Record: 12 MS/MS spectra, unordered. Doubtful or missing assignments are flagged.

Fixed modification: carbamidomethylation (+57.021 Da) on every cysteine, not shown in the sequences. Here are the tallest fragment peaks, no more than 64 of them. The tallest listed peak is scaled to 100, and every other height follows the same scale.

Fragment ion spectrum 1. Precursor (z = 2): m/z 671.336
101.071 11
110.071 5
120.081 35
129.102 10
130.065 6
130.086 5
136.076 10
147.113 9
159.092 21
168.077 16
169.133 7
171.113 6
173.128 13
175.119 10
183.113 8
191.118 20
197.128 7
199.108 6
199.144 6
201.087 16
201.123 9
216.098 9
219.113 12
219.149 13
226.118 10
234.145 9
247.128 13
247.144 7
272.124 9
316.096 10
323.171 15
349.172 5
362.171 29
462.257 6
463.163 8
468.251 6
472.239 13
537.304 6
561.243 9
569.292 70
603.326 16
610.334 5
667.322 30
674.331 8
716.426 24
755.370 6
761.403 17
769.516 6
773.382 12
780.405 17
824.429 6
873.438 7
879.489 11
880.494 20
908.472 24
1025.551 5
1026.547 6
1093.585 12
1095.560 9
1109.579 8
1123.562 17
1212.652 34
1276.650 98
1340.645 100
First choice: AFSQFGEILDSK 95%
Calculated monoisotopic mass: 1340.6612 Da | Bonds covered: 7 of 11
Annotated peaks: y(1) 147.11 | y(2) 234.15 | y(3) 349.17 | y(4) 462.26 | y(7) 761.40 | y(8) 908.47 | y(10) 1123.56 | b(2) 219.11 | y(1)-H2O 129.10 | y(1)-NH3 130.09 | a(2) 191.12 | Q immonium 101.07 | F immonium 120.08

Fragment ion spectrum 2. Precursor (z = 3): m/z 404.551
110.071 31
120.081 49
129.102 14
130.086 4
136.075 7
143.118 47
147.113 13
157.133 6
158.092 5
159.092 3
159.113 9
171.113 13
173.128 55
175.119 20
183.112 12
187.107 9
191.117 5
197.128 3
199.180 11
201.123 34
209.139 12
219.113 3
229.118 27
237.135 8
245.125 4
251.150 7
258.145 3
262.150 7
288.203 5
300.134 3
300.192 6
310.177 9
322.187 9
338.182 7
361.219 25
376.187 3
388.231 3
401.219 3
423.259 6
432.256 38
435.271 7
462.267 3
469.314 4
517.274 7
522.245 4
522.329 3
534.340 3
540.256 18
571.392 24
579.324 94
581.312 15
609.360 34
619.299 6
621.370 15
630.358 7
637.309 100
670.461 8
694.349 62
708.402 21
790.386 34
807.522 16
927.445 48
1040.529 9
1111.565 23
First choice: VALHCLENVR at M+1 99%
Calculated monoisotopic mass: 1209.6288 Da | Bonds covered: 8 of 9
Annotated peaks: y(1) 175.12 | y(3) 388.23 | y(4) 517.27 | y(5) 630.36 | y(6) 790.39 | y(7) 927.45 | y(8) 1040.53 | y(9) 1111.57 | b(2) 171.11 | y(1)-NH3 158.09 | a(2) 143.12 | int(ALH) 322.19 | H immonium 110.07

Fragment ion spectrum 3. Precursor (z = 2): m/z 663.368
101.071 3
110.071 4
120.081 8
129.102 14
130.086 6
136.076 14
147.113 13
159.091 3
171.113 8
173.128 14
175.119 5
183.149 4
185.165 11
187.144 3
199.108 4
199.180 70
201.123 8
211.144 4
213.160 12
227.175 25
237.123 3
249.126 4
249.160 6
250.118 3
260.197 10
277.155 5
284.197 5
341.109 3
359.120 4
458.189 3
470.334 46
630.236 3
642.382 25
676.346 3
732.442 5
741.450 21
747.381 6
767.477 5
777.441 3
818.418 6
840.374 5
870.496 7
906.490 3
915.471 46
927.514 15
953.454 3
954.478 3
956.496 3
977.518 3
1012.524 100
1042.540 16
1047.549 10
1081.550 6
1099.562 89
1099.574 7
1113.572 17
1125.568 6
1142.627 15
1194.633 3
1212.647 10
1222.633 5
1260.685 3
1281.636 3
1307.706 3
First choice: LLGN(deam)GEVGDPIIK 99%
Calculated monoisotopic mass: 1324.7238 Da | Bonds covered: 11 of 12
Annotated peaks: y(1) 147.11 | y(2) 260.20 | y(4) 470.33 | y(6) 642.38 | y(7) 741.45 | y(8) 870.50 | y(9) 927.51 | y(10) 1042.54 | y(11) 1099.56 | y(12) 1212.65 | b(2) 227.18 | b(3) 284.20 | b(10) 953.45 | y(1)-H2O 129.10 | y(1)-NH3 130.09 | y(11)-H2O 1081.55 | y(12)-H2O 1194.63 | a(2) 199.18 | int(LG) 171.11 | int(PI-CO) 183.15 | int(PI) 211.14 | int(GN(deam)GE) 359.12

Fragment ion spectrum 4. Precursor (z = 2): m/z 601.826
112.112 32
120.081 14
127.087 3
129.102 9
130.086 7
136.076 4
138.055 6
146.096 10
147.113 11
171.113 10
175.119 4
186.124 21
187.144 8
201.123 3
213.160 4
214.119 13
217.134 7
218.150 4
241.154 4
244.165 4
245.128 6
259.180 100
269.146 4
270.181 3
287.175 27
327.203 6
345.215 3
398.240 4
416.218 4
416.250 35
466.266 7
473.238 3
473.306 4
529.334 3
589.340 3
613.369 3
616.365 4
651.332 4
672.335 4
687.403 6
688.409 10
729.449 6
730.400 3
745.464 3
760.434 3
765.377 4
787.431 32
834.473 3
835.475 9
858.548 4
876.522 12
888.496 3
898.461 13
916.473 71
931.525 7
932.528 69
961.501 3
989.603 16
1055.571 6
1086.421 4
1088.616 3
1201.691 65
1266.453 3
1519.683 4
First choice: (+26)-FLEGSNLPTAK 40%
Annotated peaks: y(1) 147.11 | y(2) 218.15 | y(4) 416.25 | y(5) 529.33 | y(8) 787.43 | y(9) 916.47 | b(2) 287.18 | b(3) 416.22 | b(4) 473.24 | y(1)-H2O 129.10 | y(1)-NH3 130.09 | y(2)-NH3 201.12 | y(4)-H2O 398.24 | y(9)-H2O 898.46 | a(1) 146.10 | a(2) 259.18 | F immonium 120.08

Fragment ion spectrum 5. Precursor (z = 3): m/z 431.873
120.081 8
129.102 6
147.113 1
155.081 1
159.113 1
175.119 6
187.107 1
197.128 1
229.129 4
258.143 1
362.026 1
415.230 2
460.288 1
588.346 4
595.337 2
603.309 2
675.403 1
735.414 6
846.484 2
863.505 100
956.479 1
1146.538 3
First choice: FGDEGGKD(me)GLER 20%; FGDEGGKDGLE(me)R 15%
Too few site-determining ions to place the modification firmly.
Annotated peaks under the best match: y(1) 175.12 | y(5) 603.31 | y(11) 1146.54 | y(9)-H2O 956.48 | F immonium 120.08

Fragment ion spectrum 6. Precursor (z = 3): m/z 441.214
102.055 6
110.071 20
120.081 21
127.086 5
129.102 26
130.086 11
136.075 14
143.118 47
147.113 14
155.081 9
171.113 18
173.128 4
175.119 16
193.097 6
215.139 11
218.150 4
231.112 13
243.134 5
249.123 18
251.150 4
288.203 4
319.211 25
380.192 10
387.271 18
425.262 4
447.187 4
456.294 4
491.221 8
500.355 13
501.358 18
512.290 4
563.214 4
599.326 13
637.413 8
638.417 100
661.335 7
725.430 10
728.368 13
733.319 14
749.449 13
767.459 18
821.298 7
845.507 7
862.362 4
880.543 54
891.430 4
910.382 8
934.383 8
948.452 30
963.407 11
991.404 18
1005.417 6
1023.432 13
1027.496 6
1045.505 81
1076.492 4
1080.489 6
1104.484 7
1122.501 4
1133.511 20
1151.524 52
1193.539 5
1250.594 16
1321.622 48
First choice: EFPGYESSHLR 90%
Calculated monoisotopic mass: 1320.6099 Da | Bonds covered: 9 of 10
Annotated peaks: y(1) 175.12 | y(2) 288.20 | y(3) 425.26 | y(4) 512.29 | y(5) 599.33 | y(6) 728.37 | y(7) 891.43 | y(8) 948.45 | y(9) 1045.51 | y(9)-H2O 1027.50 | a(1) 102.06 | a(2) 249.12 | prec 1321.62 | int(PGYE) 447.19 | H immonium 110.07 | F immonium 120.08 | Y immonium 136.08

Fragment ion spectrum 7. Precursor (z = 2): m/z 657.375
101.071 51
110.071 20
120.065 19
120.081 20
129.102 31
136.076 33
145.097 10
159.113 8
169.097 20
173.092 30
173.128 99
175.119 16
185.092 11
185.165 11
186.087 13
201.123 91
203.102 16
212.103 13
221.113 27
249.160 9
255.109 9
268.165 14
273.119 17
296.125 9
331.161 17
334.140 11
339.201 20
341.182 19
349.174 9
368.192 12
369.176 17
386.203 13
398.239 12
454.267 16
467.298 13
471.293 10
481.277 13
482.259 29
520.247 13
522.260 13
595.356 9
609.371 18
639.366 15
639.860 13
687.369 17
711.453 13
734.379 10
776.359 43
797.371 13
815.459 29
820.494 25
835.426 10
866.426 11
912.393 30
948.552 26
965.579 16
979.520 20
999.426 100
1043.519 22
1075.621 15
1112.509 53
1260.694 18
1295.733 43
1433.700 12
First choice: QGSLIKPIQQTT 99%
Calculated monoisotopic mass: 1312.7351 Da | Bonds covered: 8 of 11
Annotated peaks: y(1) 120.07 | y(2) 221.11 | y(3) 349.17 | y(6) 687.37 | y(7) 815.46 | b(2) 186.09 | b(3) 273.12 | b(4) 386.20 | b(9) 965.58 | y(2)-H2O 203.10 | y(3)-H2O 331.16 | b(3)-H2O 255.11 | b(4)-H2O 368.19 | b(4)-NH3 369.18 | b(5)-H2O 481.28 | b(5)-NH3 482.26 | b(6)-H2O 609.37 | b(8)-NH3 820.49 | b(9)-NH3 948.55 | b(10)-H2O 1075.62 | a(1) 101.07 | int(PIQ) 339.20 | int(KPIQ) 467.30

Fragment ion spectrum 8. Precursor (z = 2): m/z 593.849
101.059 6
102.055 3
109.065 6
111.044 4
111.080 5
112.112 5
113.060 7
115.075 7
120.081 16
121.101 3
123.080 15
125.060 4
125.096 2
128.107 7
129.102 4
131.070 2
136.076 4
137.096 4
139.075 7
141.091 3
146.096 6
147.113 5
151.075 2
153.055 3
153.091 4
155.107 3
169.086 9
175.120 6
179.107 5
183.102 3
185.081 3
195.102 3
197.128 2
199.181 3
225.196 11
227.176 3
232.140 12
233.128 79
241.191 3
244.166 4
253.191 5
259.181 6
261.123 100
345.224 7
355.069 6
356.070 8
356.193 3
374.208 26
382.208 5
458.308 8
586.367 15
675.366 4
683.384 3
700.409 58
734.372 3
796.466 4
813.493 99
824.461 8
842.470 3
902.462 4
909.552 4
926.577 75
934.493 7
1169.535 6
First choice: (+26)-SFILNQLLGR 55%
Annotated peaks: y(1) 175.12 | y(2) 232.14 | y(3) 345.22 | y(4) 458.31 | y(5) 586.37 | y(6) 700.41 | y(7) 813.49 | y(8) 926.58 | b(2) 261.12 | b(3) 374.21 | b(7) 842.47 | y(6)-NH3 683.38 | y(7)-NH3 796.47 | y(8)-NH3 909.55 | b(3)-H2O 356.19 | b(7)-H2O 824.46 | a(2) 233.13 | int(IL-CO) 199.18 | int(IL) 227.18 | F immonium 120.08

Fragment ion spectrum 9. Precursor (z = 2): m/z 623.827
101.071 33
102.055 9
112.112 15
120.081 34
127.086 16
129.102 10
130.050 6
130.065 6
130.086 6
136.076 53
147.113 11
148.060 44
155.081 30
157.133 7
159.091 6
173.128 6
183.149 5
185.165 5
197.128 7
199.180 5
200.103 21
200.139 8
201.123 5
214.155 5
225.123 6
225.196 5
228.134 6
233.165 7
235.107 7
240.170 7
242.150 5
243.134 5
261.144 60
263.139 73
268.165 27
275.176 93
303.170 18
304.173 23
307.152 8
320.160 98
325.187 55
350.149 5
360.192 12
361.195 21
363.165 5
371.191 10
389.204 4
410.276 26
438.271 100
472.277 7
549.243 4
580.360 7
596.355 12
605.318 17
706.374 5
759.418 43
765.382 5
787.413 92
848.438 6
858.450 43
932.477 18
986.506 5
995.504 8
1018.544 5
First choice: (+26)-IQGIWYAQLE 85%
Calculated monoisotopic mass: 1245.6394 Da | Bonds covered: 7 of 9
Annotated peaks: y(1) 148.06 | y(2) 261.14 | y(3) 389.20 | b(2) 268.17 | b(3) 325.19 | b(4) 438.27 | b(6) 787.41 | b(7) 858.45 | b(8) 986.51 | y(1)-H2O 130.05 | y(2)-H2O 243.13 | y(3)-H2O 371.19 | a(1) 112.11 | a(2) 240.17 | a(4) 410.28 | a(6) 759.42 | int(AQ) 200.10 | int(QL-CO) 214.16 | int(YA) 235.11 | int(QL) 242.15 | int(WY) 350.15 | int(YAQ) 363.17 | int(WYAQ) 549.24 | Q immonium 101.07 | E immonium 102.06 | Y immonium 136.08 | W immonium 159.09

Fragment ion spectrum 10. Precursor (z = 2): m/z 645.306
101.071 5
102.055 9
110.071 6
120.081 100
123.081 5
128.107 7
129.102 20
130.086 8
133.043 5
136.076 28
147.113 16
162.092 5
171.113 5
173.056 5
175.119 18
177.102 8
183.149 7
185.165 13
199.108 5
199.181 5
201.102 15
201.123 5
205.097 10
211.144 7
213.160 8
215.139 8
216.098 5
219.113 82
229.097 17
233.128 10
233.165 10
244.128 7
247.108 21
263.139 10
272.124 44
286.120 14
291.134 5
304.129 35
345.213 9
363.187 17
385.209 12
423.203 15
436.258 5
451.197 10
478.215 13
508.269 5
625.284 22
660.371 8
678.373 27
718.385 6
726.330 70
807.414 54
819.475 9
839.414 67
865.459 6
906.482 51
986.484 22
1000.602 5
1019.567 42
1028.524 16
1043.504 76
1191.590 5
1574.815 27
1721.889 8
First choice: (ac)-GFGFITFDSEK 60%
Annotated peaks: y(1) 147.11 | y(3) 363.19 | y(4) 478.22 | y(5) 625.28 | y(6) 726.33 | y(7) 839.41 | y(8) 986.48 | y(9) 1043.50 | b(2) 247.11 | b(3) 304.13 | b(4) 451.20 | y(1)-H2O 129.10 | y(1)-NH3 130.09 | b(2)-H2O 229.10 | b(3)-H2O 286.12 | a(2) 219.11 | a(4) 423.20 | int(FG-CO) 177.10 | int(FG) 205.10 | int(IT) 215.14 | E immonium 102.06 | F immonium 120.08

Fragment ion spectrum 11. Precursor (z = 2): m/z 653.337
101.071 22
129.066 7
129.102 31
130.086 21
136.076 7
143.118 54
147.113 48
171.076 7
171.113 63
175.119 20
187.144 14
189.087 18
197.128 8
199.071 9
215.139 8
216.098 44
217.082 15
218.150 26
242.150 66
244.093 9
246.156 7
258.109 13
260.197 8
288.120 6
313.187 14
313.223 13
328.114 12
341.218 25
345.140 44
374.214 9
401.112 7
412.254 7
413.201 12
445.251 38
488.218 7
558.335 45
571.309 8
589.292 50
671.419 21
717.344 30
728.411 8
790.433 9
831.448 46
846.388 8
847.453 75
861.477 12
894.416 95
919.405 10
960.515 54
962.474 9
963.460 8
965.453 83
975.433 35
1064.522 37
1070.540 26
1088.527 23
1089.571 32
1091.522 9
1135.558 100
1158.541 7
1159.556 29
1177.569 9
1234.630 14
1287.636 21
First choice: TNELGNSTVELK at M+1 99%
Calculated monoisotopic mass: 1303.6620 Da | Bonds covered: 6 of 11
Annotated peaks: y(1) 147.11 | y(2) 260.20 | y(7) 790.43 | y(8) 847.45 | y(10) 1089.57 | b(2) 216.10 | b(3) 345.14 | y(1)-H2O 129.10 | y(1)-NH3 130.09 | b(2)-NH3 199.07 | b(3)-NH3 328.11

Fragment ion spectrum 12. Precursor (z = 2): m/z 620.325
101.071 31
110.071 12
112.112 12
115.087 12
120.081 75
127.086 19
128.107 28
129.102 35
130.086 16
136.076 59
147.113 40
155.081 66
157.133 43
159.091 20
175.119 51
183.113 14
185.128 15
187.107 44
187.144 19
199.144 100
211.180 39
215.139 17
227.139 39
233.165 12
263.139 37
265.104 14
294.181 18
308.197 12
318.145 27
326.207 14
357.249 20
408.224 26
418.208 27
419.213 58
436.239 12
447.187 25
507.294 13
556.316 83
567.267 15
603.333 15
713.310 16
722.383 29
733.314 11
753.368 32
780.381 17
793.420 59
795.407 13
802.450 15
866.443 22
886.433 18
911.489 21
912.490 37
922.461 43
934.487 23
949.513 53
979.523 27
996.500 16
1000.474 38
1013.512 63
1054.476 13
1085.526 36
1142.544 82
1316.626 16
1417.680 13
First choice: (+26)-TVFAYQM(ox)PLK 55%
Annotated peaks: y(1) 147.11 | y(3) 357.25 | y(6) 795.41 | y(7) 866.44 | y(8) 1013.51 | b(2) 227.14 | y(1)-H2O 129.10 | y(1)-NH3 130.09 | y(7)-CH4SO 802.45 | y(8)-CH4SO 949.51 | a(2) 199.14 | Q immonium 101.07 | F immonium 120.08 | Y immonium 136.08

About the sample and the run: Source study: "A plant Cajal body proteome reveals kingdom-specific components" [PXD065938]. The sample was taken from Nicotiana benthamiana. Proteolytic enzyme: trypsin. Fragment peaks have been charge-reduced to 1+ wherever their charge could be determined.